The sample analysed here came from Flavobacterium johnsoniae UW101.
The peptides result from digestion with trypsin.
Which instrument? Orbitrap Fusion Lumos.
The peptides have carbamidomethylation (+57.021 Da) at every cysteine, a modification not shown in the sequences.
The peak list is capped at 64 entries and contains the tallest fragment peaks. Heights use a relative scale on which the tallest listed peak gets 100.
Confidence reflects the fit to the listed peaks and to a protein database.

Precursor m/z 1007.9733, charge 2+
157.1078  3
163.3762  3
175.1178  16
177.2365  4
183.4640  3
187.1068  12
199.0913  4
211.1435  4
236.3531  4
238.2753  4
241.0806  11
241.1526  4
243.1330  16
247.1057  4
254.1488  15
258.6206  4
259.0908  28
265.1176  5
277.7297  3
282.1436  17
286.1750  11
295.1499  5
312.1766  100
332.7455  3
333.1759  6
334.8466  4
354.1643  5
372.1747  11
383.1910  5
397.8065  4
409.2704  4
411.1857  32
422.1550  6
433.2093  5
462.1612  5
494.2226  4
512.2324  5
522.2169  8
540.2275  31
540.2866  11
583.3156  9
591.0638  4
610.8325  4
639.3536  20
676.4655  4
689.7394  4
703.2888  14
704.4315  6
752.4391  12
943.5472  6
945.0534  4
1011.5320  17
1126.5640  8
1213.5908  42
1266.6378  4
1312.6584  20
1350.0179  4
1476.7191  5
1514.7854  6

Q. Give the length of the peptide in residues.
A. Residue count: 17.

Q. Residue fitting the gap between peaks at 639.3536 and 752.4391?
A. The two peaks differ by 113.0855; this matches leucine or isoleucine (L/I), residue mass 113.0841.

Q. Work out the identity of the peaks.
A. y2 312.1766 | y10 1213.5908 | b4 411.1857 | b5 540.2275 | internal EE 259.0908 | y11 1312.6584 | y5 639.3536 | y8 1011.5320 | b3 282.1436 | y1 175.1178 | internal LE 243.1330 | a3 254.1488 | b6 703.2888 | y6 752.4391 | internal VS 187.1068 | internal LEE 372.1747 | y4 540.2866 | internal EE-18 241.0806 | b5-18 522.2169 | y9 1126.5640 | internal EEY 422.1550 | y2-17 295.1499 | a5 512.2324 | a4 383.1910 | b3-17 265.1176 | internal LEE-18 354.1643 | internal VSDC 462.1612 | y1-18 157.1078

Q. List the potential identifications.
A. [-17.0265]-QGLEEYVSDCVIVLDHR
Estimated confidence: 0.99

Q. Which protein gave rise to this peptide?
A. non-specific serine/threonine protein kinase (Fjoh_4008, A5FCQ4), residues 186 to 202.

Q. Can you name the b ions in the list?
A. b3, b4, b5 and b6.